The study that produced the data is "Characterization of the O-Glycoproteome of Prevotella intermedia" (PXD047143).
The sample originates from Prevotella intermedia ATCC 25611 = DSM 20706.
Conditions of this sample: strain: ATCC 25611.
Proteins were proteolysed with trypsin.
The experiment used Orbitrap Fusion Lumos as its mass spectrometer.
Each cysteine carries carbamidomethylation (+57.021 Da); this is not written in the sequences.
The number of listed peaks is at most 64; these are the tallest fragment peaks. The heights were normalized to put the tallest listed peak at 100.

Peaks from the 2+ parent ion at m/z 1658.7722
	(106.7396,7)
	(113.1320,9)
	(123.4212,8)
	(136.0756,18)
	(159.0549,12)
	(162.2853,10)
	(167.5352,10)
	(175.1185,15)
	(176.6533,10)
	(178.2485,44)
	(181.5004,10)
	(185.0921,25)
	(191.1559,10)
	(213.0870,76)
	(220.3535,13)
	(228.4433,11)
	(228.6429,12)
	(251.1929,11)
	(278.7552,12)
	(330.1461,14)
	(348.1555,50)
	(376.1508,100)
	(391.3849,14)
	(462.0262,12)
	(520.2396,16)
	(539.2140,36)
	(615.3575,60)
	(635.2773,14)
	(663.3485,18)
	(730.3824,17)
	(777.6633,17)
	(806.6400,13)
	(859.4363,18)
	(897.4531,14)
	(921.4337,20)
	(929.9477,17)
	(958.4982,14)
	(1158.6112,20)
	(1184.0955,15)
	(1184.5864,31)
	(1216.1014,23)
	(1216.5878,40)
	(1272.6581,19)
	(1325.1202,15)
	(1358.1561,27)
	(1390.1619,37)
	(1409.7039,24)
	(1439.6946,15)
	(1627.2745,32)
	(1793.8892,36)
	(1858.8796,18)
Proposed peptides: {"(+26)-DAYYPSYPFTLDGPM(ox)FHNSIVEDALANAR": 0.35}
Annotated peaks: 136.0756 imm. Y, 175.1185 y1, 185.0921 a2, 213.0870 b2, 348.1555 a3, 376.1508 b3, 539.2140 b4, 615.3575 y6, 730.3824 y7, 859.4363 y8, 958.4982 y9, 1158.6112 y11, 1184.0955 y22-CH4SO++, 1216.1014 y22++, 1272.6581 y12, 1409.7039 y13, 1793.8892 y17-CH4SO